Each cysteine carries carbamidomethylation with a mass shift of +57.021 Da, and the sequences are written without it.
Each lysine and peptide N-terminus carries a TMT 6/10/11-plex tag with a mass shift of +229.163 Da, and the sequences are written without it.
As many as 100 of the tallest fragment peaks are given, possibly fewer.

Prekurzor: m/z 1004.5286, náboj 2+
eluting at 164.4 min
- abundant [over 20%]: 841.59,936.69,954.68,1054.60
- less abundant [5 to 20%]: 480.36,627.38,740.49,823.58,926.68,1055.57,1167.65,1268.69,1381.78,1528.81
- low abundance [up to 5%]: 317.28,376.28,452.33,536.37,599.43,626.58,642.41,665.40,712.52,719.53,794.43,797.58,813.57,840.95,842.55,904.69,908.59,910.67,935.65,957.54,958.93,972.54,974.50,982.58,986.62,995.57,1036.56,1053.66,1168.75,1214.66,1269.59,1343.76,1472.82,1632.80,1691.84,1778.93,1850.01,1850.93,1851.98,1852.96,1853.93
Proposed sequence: SYFLTIPYEECK (almost certain)
Chemical formula: C88[13C]8H144N16[15N]2O26S
Precursor error: -0.1 ppm
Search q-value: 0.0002
Protein: Nicotinamide riboside kinase 1 (NMRK1, Q9NWW6)
Position in protein: 115-126
Organism: Homo sapiens
Observed mass: 2007.043 Da
Ions assigned:
317.28  b1
376.28  y1
452.33  a2
480.36  b2
536.37  y2
599.43  a3
627.38  b3
665.40  y3
740.49  b4
794.43  y4
823.58  b5-H2O
841.59  b5
842.55  b5 iso1
926.68  a6
936.69  b6-H2O
954.68  b6
957.54  y5
995.57  p-H2O^2+
1036.56  y6-H2O
1054.60  y6
1055.57  y6 iso1
1167.65  y7
1168.75  y7 iso1
1268.69  y8
1269.59  y8 iso1
1343.76  b9
1381.78  y9
1472.82  b10
1528.81  y10
1632.80  b11
1691.84  y11

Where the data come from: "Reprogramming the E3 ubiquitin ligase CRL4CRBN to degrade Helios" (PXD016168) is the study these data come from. Material from Homo sapiens was analysed. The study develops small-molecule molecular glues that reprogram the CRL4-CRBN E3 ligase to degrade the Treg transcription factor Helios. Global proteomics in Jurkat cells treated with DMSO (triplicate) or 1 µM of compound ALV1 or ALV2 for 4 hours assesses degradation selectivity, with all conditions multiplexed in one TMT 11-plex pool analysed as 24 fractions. Conditions of this sample: run type: fraction series; strain: Jurkat; material: cells; health: T-cell acute lymphoblastic leukemia cell line; time: 4 hours; tmt channels: vehicle (DMSO) x3, ALV1 1 µM, ALV2 1 µM; fraction: 23. The proteins underwent trypsin digestion. Fragmentation: CID; instrument: Orbitrap Fusion Lumos. Fragment masses are of low resolution, good to about 0.5 m/z.